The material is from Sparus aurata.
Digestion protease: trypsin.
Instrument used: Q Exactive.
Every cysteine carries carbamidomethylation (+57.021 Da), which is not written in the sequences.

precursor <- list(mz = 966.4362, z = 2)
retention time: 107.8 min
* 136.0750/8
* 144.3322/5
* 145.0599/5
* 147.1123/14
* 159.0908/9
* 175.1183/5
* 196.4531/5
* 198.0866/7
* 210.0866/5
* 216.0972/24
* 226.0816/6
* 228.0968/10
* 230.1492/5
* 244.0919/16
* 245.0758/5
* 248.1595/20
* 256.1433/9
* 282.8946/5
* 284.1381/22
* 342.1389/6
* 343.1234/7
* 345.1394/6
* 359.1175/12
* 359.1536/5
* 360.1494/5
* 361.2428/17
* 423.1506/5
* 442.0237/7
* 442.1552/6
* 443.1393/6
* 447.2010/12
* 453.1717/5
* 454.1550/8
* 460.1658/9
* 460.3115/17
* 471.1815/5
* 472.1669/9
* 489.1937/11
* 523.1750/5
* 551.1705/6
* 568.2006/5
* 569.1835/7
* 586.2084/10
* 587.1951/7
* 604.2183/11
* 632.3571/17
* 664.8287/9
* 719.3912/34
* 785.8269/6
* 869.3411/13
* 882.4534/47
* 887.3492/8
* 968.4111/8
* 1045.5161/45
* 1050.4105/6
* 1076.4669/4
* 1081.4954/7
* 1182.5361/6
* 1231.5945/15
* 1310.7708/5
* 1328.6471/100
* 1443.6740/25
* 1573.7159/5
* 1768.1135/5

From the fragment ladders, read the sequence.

Charge 2+ and m/z 966.4362 put the neutral mass of the precursor at 1930.858 Da.

y ions, from the C-terminus, starting at water plus a proton (19.018):
y1 147.1123: +128.0945 = K
y2 248.1595: +101.0472 = T
y3 361.2428: +113.0833 = L/I
y4 460.3115: +99.0687 = V
y6 632.3571: +172.0456 = a gap that fits D + G (order open)
y7 719.3912: +87.0341 = S
y8 882.4534: +163.0622 = Y
y9 1045.5161: +163.0627 = Y
y10 1231.5945: +186.0784 = W
y11 1328.6471: +97.0526 = P
y12 1443.6740: +115.0269 = D
Last y ion to MH+: 488.19 = a gap of unknown composition

b series, read from the N-terminus, beginning at a proton (1.007):
b2 145.0599: +144.0526 = a gap that fits G + S (order open)
b4 360.1494: +215.0895 = a gap that fits N + T, or Q + S (order open)
b5 489.1937: +129.0443 = E
b6 604.2183: +115.0246 = D
b8 887.3492: +283.1309 = a gap that fits P + W (order open)
b9 1050.4105: +163.0613 = Y

So far the sequence reads <gap 144.0526><gap 215.0895>EDPWYYS<gap 172.0456>VLTK, with masses in place of the unread parts. I and L are not distinguished.

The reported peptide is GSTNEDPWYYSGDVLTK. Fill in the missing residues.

GS accounts for the 144.0526 gap (calc. 144.053).
TN accounts for the 215.0895 gap (calc. 215.091).
GD accounts for the 172.0456 gap (calc. 172.048).
Calculated mass 1930.858 Da; observed 1930.858 Da.

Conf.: 99%
Assignments: 136.0750 [imm. Y], 145.0599 [b2], 147.1123 [y1], 159.0908 [imm. W], 198.0866 [internal TN-H2O], 216.0972 [internal TN], 226.0816 [internal NE-H2O], 228.0968 [b3-H2O], 230.1492 [y2-H2O], 244.0919 [internal NE], 245.0758 [internal ED], 248.1595 [y2], 256.1433 [internal PW-CO], 284.1381 [internal PW], 342.1389 [b4-H2O], 343.1234 [b4-NH3], 345.1394 [internal TNE], 359.1175 [internal NED], 359.1536 [internal SGDV], 360.1494 [b4], 361.2428 [y3], 423.1506 [internal YSGD], 447.2010 [internal PWY], 460.1658 [internal TNED], 460.3115 [y4], 471.1815 [b5-H2O], 472.1669 [b5-NH3], 489.1937 [b5], 586.2084 [b6-H2O], 587.1951 [b6-NH3], 604.2183 [b6], 632.3571 [y6], 664.8287 [y11^2], 719.3912 [y7], 869.3411 [b8-H2O], 882.4534 [y8], 887.3492 [b8], 1045.5161 [y9], 1050.4105 [b9], 1231.5945 [y10], 1328.6471 [y11], 1443.6740 [y12]